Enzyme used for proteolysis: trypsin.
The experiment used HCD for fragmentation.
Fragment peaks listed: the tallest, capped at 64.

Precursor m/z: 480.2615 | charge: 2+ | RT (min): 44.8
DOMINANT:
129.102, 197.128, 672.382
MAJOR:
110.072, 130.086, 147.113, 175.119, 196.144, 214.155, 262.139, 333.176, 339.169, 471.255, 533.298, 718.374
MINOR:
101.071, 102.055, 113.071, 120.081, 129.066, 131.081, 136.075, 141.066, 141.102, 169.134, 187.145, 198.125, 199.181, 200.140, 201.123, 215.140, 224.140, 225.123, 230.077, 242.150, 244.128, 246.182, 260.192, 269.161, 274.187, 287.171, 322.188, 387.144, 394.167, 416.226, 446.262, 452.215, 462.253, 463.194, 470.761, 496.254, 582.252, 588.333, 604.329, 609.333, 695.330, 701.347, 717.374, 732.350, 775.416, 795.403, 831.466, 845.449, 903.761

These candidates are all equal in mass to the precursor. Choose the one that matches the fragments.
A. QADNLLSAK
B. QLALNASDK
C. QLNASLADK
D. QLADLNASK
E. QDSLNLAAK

It's C: QLNASLADK.

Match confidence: very high, 99%
Labelled peaks:
* 101.071 = a1
* 129.102 = y1-H2O
* 130.086 = y1-NH3
* 147.113 = y1
* 201.123 = internal SL
* 214.155 = a2
* 224.140 = b2-H2O
* 225.123 = b2-NH3
* 242.150 = b2
* 244.128 = y2-H2O
* 262.139 = y2
* 333.176 = y3
* 339.169 = b3-NH3
* 416.226 = y8++
* 446.262 = y4
* 471.255 = p-H2O++
* 496.254 = b5-H2O
* 533.298 = y5
* 604.329 = y6
* 609.333 = b6-H2O
* 701.347 = y7-NH3
* 718.374 = y7
* 795.403 = b8-H2O
* 831.466 = y8